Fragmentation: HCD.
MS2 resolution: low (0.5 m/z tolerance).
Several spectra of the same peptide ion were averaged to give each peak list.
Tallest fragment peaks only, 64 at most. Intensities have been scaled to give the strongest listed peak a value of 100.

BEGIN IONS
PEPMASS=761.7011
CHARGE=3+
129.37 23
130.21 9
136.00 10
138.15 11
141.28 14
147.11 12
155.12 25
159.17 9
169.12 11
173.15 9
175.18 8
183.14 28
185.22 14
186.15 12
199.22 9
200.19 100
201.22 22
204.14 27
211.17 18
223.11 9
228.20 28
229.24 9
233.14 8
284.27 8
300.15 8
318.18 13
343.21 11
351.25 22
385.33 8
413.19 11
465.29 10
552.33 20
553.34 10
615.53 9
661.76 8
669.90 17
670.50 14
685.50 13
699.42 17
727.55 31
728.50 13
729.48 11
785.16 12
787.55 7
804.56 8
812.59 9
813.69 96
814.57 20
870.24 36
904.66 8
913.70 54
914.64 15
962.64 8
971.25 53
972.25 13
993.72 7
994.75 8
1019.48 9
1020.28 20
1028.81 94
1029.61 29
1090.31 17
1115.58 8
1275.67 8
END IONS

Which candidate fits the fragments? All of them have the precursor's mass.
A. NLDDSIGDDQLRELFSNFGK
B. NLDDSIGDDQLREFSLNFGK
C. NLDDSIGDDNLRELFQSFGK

NLDDSIGDDQLRELFSNFGK, labeled A. The b and y ions that match come to 18 for A, 16 for B and 14 for C.

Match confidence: 99%
Ion assignments: 147.11 is y1 | 200.19 is a2 | 204.14 is y2 | 211.17 is b2-NH3 | 228.20 is b2 | 233.14 is y4(2+) | 343.21 is b3 | 351.25 is y3 | 465.29 is y4 | 552.33 is y5 | 669.90 is y11(2+) | 699.42 is y6 | 727.55 is y12(2+) | 785.16 is y13(2+) | 804.56 is y14-H2O(2+) | 812.59 is y7 | 813.69 is y14(2+) | 870.24 is y15(2+) | 904.66 is y16-H2O(2+) | 913.70 is y16(2+) | 971.25 is y17(2+) | 1028.81 is y18(2+)